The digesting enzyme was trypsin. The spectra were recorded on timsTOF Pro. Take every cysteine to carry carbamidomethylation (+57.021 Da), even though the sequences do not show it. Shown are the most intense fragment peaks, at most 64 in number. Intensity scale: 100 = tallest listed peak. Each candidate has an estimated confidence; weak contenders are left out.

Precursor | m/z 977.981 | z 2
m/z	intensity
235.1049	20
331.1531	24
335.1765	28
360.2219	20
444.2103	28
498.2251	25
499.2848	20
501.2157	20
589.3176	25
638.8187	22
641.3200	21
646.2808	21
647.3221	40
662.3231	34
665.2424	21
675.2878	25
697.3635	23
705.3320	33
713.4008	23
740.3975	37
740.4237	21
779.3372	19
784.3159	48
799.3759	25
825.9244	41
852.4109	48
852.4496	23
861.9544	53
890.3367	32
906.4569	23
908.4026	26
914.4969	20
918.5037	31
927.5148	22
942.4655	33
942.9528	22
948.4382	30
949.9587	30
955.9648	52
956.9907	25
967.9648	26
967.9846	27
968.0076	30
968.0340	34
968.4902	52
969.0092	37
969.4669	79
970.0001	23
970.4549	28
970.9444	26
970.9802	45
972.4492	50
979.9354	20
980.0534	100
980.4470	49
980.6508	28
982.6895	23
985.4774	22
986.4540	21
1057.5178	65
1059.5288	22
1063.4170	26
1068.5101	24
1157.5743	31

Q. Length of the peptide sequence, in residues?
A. Length: 17 residues.

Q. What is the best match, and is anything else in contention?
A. AYQAIDHVSTEVTYTTR, 99%

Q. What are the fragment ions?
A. 641.3200 = y5, 740.3975 = y6, 1057.5178 = y9, 647.3221 = y11 2+, 942.4655 = y16 2+, 235.1049 = b2, 662.3231 = b6, 799.3759 = b7, 985.4774 = b9, 852.4109 = y7-NH3, 638.8187 = y11-NH3 2+, 1068.5101 = b10-H2O, 335.1765 = a3, 969.4669 = p-NH3 2+

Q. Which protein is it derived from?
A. Nucleolar protein 6 (XAT740_LOCUS10349, A0A814CQ02, Adineta ricciae), residues 1453 to 1469; number of other genes with the same peptide: 2.

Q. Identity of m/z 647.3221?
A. You are looking at y11 2+ at m/z 647.3221, which corresponds to the last 11 residues (HVSTEVTYTTR), charge 2+.